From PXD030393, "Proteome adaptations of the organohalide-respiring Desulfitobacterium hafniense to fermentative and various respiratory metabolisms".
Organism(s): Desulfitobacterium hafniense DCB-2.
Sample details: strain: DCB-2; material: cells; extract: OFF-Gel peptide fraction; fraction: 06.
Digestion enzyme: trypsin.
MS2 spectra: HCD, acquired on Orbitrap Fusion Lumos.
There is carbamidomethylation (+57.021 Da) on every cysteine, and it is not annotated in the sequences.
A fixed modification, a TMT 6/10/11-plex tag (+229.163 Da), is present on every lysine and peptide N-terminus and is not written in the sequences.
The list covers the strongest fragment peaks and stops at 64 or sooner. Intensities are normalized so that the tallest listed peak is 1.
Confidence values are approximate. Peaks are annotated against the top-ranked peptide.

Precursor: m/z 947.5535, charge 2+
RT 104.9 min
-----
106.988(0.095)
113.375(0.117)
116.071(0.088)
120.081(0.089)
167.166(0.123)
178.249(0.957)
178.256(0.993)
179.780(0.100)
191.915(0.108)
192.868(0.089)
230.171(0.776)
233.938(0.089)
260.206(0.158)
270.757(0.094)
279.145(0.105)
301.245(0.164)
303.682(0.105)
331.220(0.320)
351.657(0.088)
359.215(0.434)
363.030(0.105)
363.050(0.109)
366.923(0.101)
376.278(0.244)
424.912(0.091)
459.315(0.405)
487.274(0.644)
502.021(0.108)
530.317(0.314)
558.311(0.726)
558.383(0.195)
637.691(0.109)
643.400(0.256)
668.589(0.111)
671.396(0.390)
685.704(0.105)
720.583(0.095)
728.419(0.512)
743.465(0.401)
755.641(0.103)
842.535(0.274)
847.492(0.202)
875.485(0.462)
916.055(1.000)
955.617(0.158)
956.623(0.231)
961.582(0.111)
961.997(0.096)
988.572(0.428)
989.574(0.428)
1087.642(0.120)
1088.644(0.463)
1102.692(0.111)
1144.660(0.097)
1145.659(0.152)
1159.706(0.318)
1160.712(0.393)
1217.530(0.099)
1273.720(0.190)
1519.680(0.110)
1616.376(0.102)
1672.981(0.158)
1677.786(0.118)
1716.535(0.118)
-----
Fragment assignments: 376.278 = y1+, 359.215 = b1+, 487.274 = b2+, 558.311 = b3+, 671.396 = b4+, 728.419 = b5+, 875.485 = b6+, 988.572 = b7+, 1087.642 = b8+, 1144.660 = b9+, 459.315 = y2-CH4SO+, 558.383 = y3-CH4SO+, 743.465 = y5-CH4SO+, 842.535 = y6-CH4SO+, 955.617 = y7-CH4SO+, 1102.692 = y8-CH4SO+, 1159.706 = y9-CH4SO+, 331.220 = a1+, 530.317 = a3+, 643.400 = a4+, 847.492 = a6+, 120.081 = imm(F), 230.171 = whole tag, 989.574 = b7+ M+1, 1160.712 = y9-CH4SO+ M+1
What it could be:
#1 EQAIGFLVGQVM[+15.9949]K (99%)
Modified residues: oxidation on M12
Mass error: +6.6 ppm
Share of listed intensity explained: 54%
Bonds covered: 10 of 12
Protein match: Aspartyl/glutamyl-tRNA(Asn/Gln) amidotransferase subunit B (gatB, B8FXM2)
Location: 447-459
Observed mass: 1893.092 Da
Residues whose order the peaks leave open: Q10-M12